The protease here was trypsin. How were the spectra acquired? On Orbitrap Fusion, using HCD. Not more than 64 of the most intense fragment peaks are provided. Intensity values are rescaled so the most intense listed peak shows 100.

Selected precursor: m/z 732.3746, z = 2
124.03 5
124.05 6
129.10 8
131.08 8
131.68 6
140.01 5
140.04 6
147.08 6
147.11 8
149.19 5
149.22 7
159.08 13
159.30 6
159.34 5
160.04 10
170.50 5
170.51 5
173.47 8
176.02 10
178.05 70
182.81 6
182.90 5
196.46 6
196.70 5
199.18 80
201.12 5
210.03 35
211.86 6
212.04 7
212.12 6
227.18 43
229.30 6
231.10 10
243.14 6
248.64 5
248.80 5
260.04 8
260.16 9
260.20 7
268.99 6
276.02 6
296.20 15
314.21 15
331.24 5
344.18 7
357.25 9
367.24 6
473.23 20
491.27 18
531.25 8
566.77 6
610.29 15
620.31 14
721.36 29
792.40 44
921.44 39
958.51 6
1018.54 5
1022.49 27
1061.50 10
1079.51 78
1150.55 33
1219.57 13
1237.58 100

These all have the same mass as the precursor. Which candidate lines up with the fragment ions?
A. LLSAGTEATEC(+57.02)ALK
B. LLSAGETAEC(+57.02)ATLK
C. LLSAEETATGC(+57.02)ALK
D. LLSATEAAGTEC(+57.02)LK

A; LLSAGTEATEC(+57.02)ALK.

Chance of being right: 99%
Explained peaks:
147.11 y1
260.20 y2
331.24 y3
491.27 y4
620.31 y5
721.36 y6
792.40 y7
921.44 y8
1022.49 y9
1079.51 y10
1150.55 y11
1237.58 y12
227.18 b2
314.21 b3
129.10 y1-18
1061.50 y10-18
531.25 y10-18^2+
566.77 y11-18^2+
1219.57 y12-18
610.29 y12-18^2+
296.20 b3-18
367.24 b4-18
199.18 a2
131.08 int SA-28
159.08 int SA
201.12 int LS
231.10 int TE